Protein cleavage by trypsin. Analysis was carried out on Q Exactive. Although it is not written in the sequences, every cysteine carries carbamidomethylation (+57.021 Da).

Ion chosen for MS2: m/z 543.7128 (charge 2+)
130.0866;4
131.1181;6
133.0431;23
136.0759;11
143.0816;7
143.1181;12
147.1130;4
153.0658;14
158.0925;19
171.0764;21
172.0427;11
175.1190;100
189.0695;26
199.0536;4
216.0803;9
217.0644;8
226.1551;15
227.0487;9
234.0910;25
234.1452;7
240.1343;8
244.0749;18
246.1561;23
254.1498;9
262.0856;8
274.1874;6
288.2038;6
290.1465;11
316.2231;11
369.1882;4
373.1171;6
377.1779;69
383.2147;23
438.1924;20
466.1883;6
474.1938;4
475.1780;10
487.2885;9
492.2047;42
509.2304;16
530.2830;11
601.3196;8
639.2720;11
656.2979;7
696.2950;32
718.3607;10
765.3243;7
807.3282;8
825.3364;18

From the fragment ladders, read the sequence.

With a charge of 2+, the precursor at m/z 543.7128 amounts to 1085.411 Da as a neutral molecule.

Series: y; read from: C-terminus; start: water plus a proton (19.018):
y1 175.1190: +156.1012 = R
y2 290.1465: +115.0275 = D
y3 377.1779: +87.0314 = S
y4 492.2047: +115.0268 = perhaps D
y5 639.2720: +147.0673 = F
y6 696.2950: +57.0230 = G
y7 825.3364: +129.0414 = E
Last y ion to whole peptide (MH+): 261.08 = tentatively C(+57.02) + T, or M(+15.99) + N, order unknown

From these steps alone: [gap 261.08]EGF[gap 115.0268]SDR.

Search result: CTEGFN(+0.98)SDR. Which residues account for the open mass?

C(+57.02)T accounts for the 261.08 gap (calc. 261.078).
N(+0.98) accounts for the 115.0268 gap (calc. 115.027).
Peptide mass: 1085.408 Da (calculated).

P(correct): 99%
Fragment assignments: a1 = 133.04, y1-NH3 = 158.09, y1 = 175.12, a2 = 234.09, b2-H2O = 244.07, b2 = 262.09, y2 = 290.15, b3-H2O = 373.12, y3 = 377.18, y4-H2O = 474.19, y4-NH3 = 475.18, y4 = 492.20, y5 = 639.27, y6 = 696.30, y7-H2O = 807.33, y7 = 825.34